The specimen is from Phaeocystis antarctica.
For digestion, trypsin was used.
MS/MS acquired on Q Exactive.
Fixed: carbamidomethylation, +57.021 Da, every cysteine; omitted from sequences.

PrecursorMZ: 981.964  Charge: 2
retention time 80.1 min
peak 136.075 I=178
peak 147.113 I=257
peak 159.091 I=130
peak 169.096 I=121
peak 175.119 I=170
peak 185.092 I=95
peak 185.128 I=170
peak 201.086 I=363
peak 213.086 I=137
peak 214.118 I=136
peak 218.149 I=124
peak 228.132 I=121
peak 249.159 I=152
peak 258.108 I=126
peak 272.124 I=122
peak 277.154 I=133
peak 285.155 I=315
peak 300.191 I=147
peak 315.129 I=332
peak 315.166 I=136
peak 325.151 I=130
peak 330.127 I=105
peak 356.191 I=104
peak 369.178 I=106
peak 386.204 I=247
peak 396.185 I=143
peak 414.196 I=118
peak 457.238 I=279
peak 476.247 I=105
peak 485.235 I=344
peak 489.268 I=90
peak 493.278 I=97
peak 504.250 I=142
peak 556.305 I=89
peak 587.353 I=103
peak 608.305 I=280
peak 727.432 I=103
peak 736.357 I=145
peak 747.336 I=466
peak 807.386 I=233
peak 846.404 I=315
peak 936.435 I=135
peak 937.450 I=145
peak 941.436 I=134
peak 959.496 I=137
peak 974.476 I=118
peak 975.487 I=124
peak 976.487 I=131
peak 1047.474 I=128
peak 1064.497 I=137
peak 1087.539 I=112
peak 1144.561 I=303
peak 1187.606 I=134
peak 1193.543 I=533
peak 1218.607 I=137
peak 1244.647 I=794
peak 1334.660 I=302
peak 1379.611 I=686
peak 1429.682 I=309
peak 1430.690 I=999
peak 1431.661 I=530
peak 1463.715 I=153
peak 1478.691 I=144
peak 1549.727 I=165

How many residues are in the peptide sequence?
It contains 18 residues.

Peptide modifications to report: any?
No modification to report.

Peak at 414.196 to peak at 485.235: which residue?
The match is alanine (A): gap 71.039, residue mass 71.037.

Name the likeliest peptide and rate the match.
- AEGGVAVWEQEAQDQFAK, 99%

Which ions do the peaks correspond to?
147.113 (y1); 218.149 (y2); 493.278 (y4); 608.305 (y5); 736.357 (y6); 936.435 (y8); 1064.497 (y9); 1193.543 (y10); 1379.611 (y11); 1478.691 (y12); 1549.727 (y13); 201.086 (b2); 258.108 (b3); 315.129 (b4); 414.196 (b5); 485.235 (b6); 476.247 (y4-NH3); 1047.474 (y9-NH3); 937.450 (y17-H2O^2+); 396.185 (b5-H2O); 386.204 (a5); 457.238 (a6); 214.118 (int GGV); 228.132 (int GVA); 285.155 (int GGVA); 159.091 (W immonium)